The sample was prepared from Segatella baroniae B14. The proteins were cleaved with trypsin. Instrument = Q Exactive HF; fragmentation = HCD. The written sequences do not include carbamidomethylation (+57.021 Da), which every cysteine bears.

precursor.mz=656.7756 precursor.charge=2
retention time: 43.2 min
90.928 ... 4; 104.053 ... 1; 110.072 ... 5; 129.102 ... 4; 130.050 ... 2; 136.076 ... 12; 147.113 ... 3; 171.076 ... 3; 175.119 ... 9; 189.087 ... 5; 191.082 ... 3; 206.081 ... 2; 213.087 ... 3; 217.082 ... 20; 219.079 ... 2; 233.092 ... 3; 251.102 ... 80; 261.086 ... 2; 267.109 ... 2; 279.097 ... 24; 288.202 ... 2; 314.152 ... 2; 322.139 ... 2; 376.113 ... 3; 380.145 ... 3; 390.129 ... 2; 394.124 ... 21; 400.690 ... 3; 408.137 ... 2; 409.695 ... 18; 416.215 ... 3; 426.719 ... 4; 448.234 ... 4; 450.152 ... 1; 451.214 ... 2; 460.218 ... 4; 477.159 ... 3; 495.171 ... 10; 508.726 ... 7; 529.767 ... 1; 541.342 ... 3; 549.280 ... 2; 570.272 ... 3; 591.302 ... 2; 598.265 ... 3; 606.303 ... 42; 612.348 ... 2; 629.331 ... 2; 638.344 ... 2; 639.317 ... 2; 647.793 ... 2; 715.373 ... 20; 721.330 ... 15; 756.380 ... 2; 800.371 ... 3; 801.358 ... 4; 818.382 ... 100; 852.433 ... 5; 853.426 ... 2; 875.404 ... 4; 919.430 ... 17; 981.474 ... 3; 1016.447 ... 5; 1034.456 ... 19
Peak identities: 818.38 [y7] | 251.10 [a2] | 606.30 [y5] | 279.10 [b2] | 394.12 [b3] | 217.08 [int DT] | 1034.46 [y9] | 409.70 [y7²⁺] | 919.43 [y8] | 721.33 [y6] | 136.08 [immonium Y] | 495.17 [b4] | 175.12 [y1] | 508.73 [y9-H2O²⁺] | 1016.45 [y9-H2O] | 189.09 [int DT-CO] | 448.23 [y3] | 801.36 [y7-NH3] | 460.22 [y8²⁺] | 400.69 [y7-H2O²⁺] | 376.11 [b3-H2O] | 213.09 [int PD] | 800.37 [y7-H2O] | 477.16 [b4-H2O] | 380.15 [int YDT] | 261.09 [b2-H2O] | 549.28 [y4] | 451.21 [y8-H2O²⁺] | 288.20 [y2]
ID: DYDTPDGTCIR
Certainty: very high
Next best: none found
Modifications: only the fixed ones
Molecular formula: C53H81N15O22S
Calculated mass: 1311.5401 Da
Matched intensity: 81%
Bonds covered: 9 of 10
Species: Segatella baroniae
Observed mass: 1311.537 Da
Order taken from the database: D1-Y2